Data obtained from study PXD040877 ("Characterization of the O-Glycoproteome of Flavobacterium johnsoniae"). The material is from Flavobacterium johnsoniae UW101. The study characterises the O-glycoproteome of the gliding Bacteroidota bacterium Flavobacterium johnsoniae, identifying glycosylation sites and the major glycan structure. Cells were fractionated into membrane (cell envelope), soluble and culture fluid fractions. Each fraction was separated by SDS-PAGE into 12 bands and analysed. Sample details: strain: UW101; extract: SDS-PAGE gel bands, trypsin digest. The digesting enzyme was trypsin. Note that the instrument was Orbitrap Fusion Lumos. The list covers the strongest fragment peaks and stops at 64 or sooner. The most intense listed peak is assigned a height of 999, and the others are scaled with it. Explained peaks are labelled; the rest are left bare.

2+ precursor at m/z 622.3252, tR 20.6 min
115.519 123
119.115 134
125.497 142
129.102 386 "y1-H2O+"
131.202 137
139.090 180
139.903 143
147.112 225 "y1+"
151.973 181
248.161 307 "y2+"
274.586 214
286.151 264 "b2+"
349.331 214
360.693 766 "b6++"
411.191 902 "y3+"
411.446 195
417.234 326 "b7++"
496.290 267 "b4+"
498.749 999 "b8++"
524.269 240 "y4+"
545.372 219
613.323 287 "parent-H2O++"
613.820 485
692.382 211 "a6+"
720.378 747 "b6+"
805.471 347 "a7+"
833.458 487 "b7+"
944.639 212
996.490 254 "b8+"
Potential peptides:
#1 REPISHIM(+31.99)TK 90%
Mods: dioxidation on M8; Chemical formula: C52H90N16O17S; Calculated monoisotopic mass: 1242.6391 Da; Matched intensity: 73%; Bond coverage: 6 of 9; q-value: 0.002; Organism: Flavobacterium johnsoniae; Measured neutral mass: 1242.636 Da; Order not shown by the fragments: R1-E2, P3-I4, S5-H6